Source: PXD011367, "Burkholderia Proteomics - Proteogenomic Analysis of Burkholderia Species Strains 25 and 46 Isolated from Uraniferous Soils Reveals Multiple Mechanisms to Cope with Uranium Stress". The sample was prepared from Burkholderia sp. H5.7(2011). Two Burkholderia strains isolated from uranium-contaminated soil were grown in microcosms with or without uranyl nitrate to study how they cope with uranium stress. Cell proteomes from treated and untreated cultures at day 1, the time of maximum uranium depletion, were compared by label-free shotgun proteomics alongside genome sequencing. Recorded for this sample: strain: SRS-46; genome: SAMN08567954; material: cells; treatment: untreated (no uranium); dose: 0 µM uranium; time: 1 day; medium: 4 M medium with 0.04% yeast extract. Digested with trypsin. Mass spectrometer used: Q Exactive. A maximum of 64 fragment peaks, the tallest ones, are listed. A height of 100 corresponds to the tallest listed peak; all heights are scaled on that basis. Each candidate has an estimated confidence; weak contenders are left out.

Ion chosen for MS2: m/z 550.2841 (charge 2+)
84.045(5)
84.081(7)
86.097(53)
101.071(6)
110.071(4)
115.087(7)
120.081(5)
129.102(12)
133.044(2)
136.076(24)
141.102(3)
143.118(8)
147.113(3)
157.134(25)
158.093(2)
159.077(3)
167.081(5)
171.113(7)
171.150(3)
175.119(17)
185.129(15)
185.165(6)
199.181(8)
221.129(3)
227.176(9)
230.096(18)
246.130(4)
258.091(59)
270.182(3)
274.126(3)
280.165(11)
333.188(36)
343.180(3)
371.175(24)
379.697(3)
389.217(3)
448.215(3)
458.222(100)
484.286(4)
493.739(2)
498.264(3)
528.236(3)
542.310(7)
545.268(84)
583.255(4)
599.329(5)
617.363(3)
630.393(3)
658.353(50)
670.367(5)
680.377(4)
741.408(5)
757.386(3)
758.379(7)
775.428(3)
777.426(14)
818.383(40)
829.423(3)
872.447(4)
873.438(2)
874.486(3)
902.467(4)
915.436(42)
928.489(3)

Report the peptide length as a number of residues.
10 residues in total.

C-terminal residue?
Arginine, R.

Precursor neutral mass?
1098.554 Da, where the mass equals 2 times (m/z − 1.00728).

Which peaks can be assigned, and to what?
  175.119 y1
  333.188 y3
  448.215 y4
  545.268 y5
  658.353 y6
  818.383 y7
  915.436 y8
  458.222 y8^2
  493.739 y9^2
  185.129 b2
  158.093 y1-17
  157.134 a2
  159.077 int. GT
  230.096 int. PC(+57.02)-28
  258.091 int. PC(+57.02)
  371.175 int. PC(+57.02)L
  583.255 int. PC(+57.02)LPD
  86.097 Imm-L/I
  133.044 Imm-C(cam)

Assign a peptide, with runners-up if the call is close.
LAPC(+57.02)LPDGTR [0.99]

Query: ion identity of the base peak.
m/z 458.222 represents y8^2, namely the last 8 residues (PCLPDGTR), charge 2+.

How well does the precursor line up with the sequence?
Computed m/z 550.2819, giving +4.1 ppm error.

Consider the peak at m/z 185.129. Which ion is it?
It is b2 at m/z 185.129: the first 2 residues (LA), charge 1+.

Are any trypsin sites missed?
Zero missed sites.